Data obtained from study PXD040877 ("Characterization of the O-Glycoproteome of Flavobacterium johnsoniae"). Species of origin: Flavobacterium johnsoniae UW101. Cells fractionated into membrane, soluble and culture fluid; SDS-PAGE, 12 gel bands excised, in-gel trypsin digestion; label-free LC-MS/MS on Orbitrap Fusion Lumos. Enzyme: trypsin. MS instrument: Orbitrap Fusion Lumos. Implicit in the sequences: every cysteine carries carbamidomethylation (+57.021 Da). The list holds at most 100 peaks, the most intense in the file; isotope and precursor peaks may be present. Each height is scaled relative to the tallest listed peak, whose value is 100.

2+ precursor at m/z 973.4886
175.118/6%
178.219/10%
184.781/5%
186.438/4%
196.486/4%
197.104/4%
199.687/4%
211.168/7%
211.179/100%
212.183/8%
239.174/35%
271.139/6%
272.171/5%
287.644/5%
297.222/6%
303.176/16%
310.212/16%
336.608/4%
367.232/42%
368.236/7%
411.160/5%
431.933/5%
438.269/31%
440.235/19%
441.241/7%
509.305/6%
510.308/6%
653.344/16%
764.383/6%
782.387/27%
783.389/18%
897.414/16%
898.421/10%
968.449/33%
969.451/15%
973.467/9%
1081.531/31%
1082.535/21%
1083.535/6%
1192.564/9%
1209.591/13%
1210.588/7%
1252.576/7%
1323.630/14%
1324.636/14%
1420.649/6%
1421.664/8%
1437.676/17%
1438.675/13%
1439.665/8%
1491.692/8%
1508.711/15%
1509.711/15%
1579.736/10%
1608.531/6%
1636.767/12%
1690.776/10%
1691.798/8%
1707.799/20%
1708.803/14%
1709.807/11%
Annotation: 175.118 is y1 +R, 303.176 is y3 +GA, 440.235 is y4 +H, 653.344 is y6 +NV, 782.387 is y7 +E, 897.414 is y8 +D, 968.449 is y9 +A, 1081.531 is y10 +L, 1209.591 is y11 +Q, 1323.630 is y12 +N, 1437.676 is y13 +N, 1508.711 is y14 +A, 1579.736 is y15 +A, 1636.767 is y16 +G, 1707.799 is y17 +A, 239.174 is b2 +[Delta:H(2)C(2)]-VI, 310.212 is b3 +A, 367.232 is b4 +G, 438.269 is b5 +A, 509.305 is b6 +A, 764.383 is y7-H2O, 1192.564 is y11-NH3, 1420.649 is y13-NH3, 1491.692 is y14-NH3, 1690.776 is y17-NH3, 211.179 is a2, 271.139 is int. AGAA, 212.183 is a2 iso1, 368.236 is b4 iso1, 441.241 is y4 iso1, 783.389 is y7 iso1, 898.421 is y8 iso1, 969.451 is y9 iso1, 1082.535 is y10 iso1, 1083.535 is y10 iso2, 1210.588 is y11 iso1, 1324.636 is y12 iso1, 1421.664 is y13-NH3 iso1, 1438.675 is y13 iso1, 1509.711 is y14 iso1, 1708.803 is y17 iso1, 1709.807 is y17 iso2
Sequence: [Delta:H(2)C(2)]-VIAGAANNQLADENVHGAR, 0.90
PTMs: an acetaldehyde adduct on the N-terminus; Calculated mass: 1944.9766 Da; Mass error: -7.2 ppm; Matched intensity: 86%; Backbone bonds with an ion: 15 of 18; Source protein: Leucine dehydrogenase (Fjoh_2201, A5FHT8); Organism: Flavobacterium johnsoniae; Precursor neutral mass: 1944.963 Da